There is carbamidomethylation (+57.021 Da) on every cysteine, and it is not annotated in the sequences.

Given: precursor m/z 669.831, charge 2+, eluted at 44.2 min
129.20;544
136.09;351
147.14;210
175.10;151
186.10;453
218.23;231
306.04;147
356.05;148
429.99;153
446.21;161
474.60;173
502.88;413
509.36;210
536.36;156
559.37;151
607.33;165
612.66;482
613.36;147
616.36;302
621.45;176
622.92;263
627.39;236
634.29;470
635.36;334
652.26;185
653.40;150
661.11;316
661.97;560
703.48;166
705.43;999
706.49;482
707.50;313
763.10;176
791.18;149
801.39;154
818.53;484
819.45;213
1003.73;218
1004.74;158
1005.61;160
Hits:
1) DGYGKLPVCMAK [99%]
Modifications: only the fixed ones
Chemical formula: C58H95N15O17S2
Explained intensity: 54%
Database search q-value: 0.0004
Protein match: Formate--tetrahydrofolate ligase (fhs, A9VZT0)
Taxon: Methylorubrum extorquens
What each peak is: y1-18 at 129.20, imm. Y at 136.09, y1 at 147.14, y2 at 218.23, y4 at 509.36, y11(2+) at 612.66, b6-18 at 616.36, b6 at 634.29, prec-18(2+) at 661.11, a7 at 703.48, y6 at 705.43, y6 M+1 at 706.49, y7-17 at 801.39, y7 at 818.53, y7 M+1 at 819.45, y9 at 1003.73, y9 M+1 at 1004.74

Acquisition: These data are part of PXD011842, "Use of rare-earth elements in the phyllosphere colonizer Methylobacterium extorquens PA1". The biological material was derived from Methylorubrum extorquens PA1. Experimental condition: strain: PA1; material: bacterial cells; setting: in planta (Arabidopsis thaliana phyllosphere). The proteins had been digested by trypsin. Fragment spectra were generated by HCD and measured on Orbitrap Fusion. The fragment scans are low resolution (about ±0.5 m/z).